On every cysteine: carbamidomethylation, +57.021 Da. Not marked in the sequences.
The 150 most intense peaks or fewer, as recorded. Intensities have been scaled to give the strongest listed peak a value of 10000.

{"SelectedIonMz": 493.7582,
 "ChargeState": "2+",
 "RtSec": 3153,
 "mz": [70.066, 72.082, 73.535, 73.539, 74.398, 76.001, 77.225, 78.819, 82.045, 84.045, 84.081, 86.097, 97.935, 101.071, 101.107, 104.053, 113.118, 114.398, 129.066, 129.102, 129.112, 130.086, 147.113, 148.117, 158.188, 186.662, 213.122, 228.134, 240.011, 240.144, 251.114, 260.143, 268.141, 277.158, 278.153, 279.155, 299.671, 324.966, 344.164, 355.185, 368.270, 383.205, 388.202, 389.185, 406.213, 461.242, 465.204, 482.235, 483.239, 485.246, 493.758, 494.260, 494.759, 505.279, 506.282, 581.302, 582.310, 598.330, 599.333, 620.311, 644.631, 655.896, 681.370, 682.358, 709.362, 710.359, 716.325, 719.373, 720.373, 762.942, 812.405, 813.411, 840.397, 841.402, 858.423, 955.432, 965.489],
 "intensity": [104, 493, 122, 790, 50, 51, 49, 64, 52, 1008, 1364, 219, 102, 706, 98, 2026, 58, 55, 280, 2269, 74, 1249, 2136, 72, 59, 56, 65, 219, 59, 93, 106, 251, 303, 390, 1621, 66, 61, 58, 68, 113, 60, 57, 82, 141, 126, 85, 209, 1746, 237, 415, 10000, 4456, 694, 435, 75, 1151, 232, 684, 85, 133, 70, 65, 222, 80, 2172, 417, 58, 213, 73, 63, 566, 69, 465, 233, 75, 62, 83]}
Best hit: (-17.03)-QRVDVQMK - very high
Cleavages seen: 6 of 7 | Protein match: Vitellogenin (NEMVEDRAFT_v1g205229, A7S177) | Taxon: Nematostella vectensis | Measured neutral mass: 985.502 Da
Explained peaks: 72.082 -> imm V, 84.045 -> a1, 84.081 -> imm K-NH3, 101.071 -> imm Q, 101.107 -> imm K, 104.053 -> imm M, 129.102 -> y1-H2O, 129.112 -> imm R, 130.086 -> y1-NH3, 147.113 -> y1, 148.117 -> y1 13C, 228.134 -> int(VQ), 240.144 -> a2, 251.114 -> b2-NH3, 260.143 -> y2-H2O, 268.141 -> b2, 278.153 -> y2, 279.155 -> y2 13C, 355.185 -> b6++, 388.202 -> y3-H2O, 389.185 -> y3-NH3, 406.213 -> y3, 465.204 -> b4-NH3, 482.235 -> b4, 483.239 -> b4 13C, 485.246 -> parent-NH3++, 493.758 -> parent++, 494.260 -> parent++ 13C, 494.759 -> parent++ 13C2, 505.279 -> y4, 506.282 -> y4 13C, 581.302 -> b5, 582.310 -> b5 13C, 620.311 -> y5, 681.370 -> a6, 709.362 -> b6, 710.359 -> b6 13C, 719.373 -> y6, 720.373 -> y6 13C, 812.405 -> a7, 813.411 -> a7 13C, 840.397 -> b7, 841.402 -> b7 13C

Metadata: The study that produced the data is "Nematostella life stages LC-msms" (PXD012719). The sample material stems from Nematostella vectensis. Digestion enzyme: trypsin. Fragmentation was carried out by HCD, with Q Exactive as the instrument.